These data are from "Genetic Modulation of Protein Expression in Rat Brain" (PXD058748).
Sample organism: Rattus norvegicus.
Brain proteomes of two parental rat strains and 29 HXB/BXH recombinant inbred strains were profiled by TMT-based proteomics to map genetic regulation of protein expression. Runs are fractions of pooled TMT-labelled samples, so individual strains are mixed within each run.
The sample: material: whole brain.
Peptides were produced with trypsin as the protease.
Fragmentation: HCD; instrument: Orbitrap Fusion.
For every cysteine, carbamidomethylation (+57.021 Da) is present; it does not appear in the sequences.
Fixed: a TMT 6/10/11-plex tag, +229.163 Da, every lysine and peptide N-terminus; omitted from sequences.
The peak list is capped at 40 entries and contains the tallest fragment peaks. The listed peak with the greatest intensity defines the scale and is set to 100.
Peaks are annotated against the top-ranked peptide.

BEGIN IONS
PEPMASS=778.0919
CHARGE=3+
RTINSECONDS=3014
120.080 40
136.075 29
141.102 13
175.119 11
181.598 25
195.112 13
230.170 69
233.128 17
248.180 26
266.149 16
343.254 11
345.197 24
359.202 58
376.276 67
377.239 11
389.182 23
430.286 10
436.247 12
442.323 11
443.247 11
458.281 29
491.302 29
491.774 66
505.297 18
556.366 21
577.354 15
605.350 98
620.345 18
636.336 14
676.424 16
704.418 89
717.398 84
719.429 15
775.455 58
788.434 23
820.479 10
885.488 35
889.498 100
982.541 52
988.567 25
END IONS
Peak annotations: 376.276 y1, 491.302 y2, 620.345 y3, 717.398 y4, 359.202 y4 2+, 788.434 y5, 885.488 y6, 443.247 y6 2+, 982.541 y7, 491.774 y7 2+, 345.197 b1, 458.281 b2, 605.350 b3, 704.418 b4, 775.455 b5, 889.498 b6, 988.567 b7, 430.286 a2, 577.354 a3, 676.424 a4, 195.112 PP internal, 266.149 PPA internal, 120.080 imm F, 230.170 cleaved tag
Likeliest peptide: DLFVANVQSFPPAPEDK
Reliability: 99%
Formula: C102[13C]8H168N22[15N]2O31 | Protein match: Beta-arrestin-1 (Arrb1, P29066) | Position in protein: 78-94 | Taxon: Rattus norvegicus | Precursor neutral mass: 2331.254 Da